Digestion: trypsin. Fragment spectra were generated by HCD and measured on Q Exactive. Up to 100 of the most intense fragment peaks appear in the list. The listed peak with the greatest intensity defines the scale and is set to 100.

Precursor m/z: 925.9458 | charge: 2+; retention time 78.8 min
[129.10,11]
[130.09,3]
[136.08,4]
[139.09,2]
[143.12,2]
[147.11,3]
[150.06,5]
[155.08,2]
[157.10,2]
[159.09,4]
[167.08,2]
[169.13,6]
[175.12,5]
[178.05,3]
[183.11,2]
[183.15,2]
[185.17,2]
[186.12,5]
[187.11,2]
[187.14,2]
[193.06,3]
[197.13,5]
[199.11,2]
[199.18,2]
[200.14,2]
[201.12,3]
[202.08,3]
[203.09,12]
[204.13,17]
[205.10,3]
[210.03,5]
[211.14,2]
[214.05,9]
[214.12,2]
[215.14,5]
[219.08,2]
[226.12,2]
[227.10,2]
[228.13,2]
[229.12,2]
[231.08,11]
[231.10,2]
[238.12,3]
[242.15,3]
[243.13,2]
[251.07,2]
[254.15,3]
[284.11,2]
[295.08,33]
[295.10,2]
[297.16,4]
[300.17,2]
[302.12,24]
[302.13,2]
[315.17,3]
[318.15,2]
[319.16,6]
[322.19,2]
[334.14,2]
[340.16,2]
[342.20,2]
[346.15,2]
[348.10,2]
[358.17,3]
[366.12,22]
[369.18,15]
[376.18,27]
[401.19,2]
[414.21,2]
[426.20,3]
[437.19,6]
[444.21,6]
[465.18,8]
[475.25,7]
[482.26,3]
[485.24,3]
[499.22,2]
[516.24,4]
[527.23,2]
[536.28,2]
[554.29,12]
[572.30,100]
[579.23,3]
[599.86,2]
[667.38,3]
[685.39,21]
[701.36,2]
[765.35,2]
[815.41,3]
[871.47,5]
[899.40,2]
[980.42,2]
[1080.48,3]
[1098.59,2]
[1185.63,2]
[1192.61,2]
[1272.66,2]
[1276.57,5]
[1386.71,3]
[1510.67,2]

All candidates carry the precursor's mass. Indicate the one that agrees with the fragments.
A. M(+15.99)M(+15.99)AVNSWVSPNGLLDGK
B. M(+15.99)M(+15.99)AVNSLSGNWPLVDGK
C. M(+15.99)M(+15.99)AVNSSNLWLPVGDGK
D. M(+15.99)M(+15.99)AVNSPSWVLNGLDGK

(C)
b and y ions matched to peaks: 10 for A, 10 for B, 17 for C and 10 for D.

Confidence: very strong
Marked peaks:
129.10: y1-18
130.09: y1-17
147.11: y1
157.10: internal-VG
159.09: imm W
169.13: internal-PV-28
183.15: internal-LP-28
186.12: y2-18
187.11: y2-17
197.13: internal-PV
200.14: internal-NL-28
202.08: internal-NS
204.13: y2
211.14: internal-LP
214.12: internal-VN
219.08: internal-M(+15.99)A
228.13: internal-NL
231.08: b2-64
254.15: internal-PVG
295.08: b2
297.16: internal-SNL-18
300.17: internal-LW
302.12: b3-64
302.13: y3-17
315.17: internal-SNL
318.15: internal-M(+15.99)AV
319.16: y3
348.10: b3-18
358.17: y4-18
366.12: b3
369.18: internal-PVGD
376.18: y4
401.19: b4-64
414.21: internal-NLW
426.20: internal-PVGDG
437.19: a4
465.18: b4
475.25: y5
554.29: y6-18
572.30: y6
579.23: b5
667.38: y7-18
685.39: y7
871.47: y8
980.42: b9
1098.59: y10
1185.63: y11
1272.66: y12
1386.71: y13